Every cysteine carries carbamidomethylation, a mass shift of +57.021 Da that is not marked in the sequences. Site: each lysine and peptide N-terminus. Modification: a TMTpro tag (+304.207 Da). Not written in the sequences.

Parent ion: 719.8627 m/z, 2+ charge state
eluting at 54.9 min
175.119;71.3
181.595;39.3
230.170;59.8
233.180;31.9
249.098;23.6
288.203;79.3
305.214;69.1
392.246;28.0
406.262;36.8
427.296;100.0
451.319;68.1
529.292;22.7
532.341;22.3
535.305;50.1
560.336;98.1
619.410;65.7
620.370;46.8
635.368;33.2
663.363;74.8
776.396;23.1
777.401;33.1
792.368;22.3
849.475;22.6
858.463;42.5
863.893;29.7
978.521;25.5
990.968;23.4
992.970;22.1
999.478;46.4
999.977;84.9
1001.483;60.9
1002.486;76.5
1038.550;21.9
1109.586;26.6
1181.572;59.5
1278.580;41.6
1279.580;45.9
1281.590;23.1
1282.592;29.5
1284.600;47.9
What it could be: {"NT[Formyl]DEMVELR": "40%"}
Assigned peaks: 175.119 = y1, 288.203 = y2, 776.396 = y6, 792.368 = b4, 305.214 = intact tag

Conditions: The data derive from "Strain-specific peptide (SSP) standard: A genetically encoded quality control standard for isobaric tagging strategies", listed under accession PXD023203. The sample was obtained from Mus musculus. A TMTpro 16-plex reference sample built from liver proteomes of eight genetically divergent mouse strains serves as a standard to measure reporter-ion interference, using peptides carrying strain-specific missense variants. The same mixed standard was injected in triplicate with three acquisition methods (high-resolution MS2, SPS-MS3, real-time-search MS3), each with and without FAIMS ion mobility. Recorded for this sample: material: liver; mixed channels: liver from 8 mouse strains (129S1/SvImJ, A/J, C57BL/6J, CAST/EiJ, NOD/ShiLtJ, NZO/HlLtJ, PWK/PhJ, WSB/EiJ). Proteins were cut into peptides with trypsin. The mass spectrometer used was Orbitrap Eclipse, with HCD as the fragmentation method.